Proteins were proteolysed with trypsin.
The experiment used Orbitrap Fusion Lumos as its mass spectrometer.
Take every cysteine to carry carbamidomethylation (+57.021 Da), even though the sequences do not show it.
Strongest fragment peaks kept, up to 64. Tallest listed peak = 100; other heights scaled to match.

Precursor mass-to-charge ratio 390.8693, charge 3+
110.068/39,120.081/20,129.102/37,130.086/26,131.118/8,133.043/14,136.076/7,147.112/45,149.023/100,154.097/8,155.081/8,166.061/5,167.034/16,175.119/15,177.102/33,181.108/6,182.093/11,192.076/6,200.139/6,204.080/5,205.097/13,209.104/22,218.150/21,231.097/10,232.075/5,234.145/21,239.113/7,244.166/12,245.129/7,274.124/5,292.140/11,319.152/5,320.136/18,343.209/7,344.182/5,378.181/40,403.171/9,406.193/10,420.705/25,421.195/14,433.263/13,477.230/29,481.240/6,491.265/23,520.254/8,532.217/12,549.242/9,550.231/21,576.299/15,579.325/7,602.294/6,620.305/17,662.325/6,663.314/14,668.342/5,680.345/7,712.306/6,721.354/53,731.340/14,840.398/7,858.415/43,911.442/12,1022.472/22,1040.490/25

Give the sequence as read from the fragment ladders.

The neutral mass is 1169.586 Da for the 3+ precursor at m/z 390.8693.

y ladder from the C-terminus, baseline water + proton = 19.018:
y1 147.112: +128.094 = K
y2 218.150: +71.038 = A
y3 378.181: +160.031 = C(+57.02)
y4 491.265: +113.084 = L/I
y5 620.305: +129.040 = E
y6 721.354: +101.049 = T
y7 858.415: +137.061 = H
MH+ - last y ion: 312.18 = a gap (residues unknown)

These singly charged ions give only part of the sequence: {312.18}HTELCAK. I and L are not distinguished.

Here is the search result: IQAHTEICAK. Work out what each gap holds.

IQA accounts for the 312.18 gap (calc. 312.180).
Peptide mass: 1169.586 Da (calculated).

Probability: 99%
Fragment ions:
- y1-H2O, 129.102
- y1-NH3, 130.086
- C(cam) immonium, 133.043
- y1, 147.112
- int. AH-CO, 181.108
- y2-H2O, 200.139
- int. CA-CO, 204.080
- int. AH, 209.104
- y2, 218.150
- int. TE, 231.097
- int. CA, 232.075
- int. HT, 239.113
- int. IC, 274.124
- int. TEI, 344.182
- y3, 378.181
- y7-H2O++, 420.705
- y7-NH3++, 421.195
- b8++, 477.230
- int. HTEI, 481.240
- y4, 491.265
- y9-H2O++, 520.254
- y5-H2O, 602.294
- y5, 620.305
- b6-H2O, 662.325
- b6-NH3, 663.314
- y6, 721.354
- y7-H2O, 840.398
- y7, 858.415
- y8-H2O, 911.442
- y9-NH3, 1040.490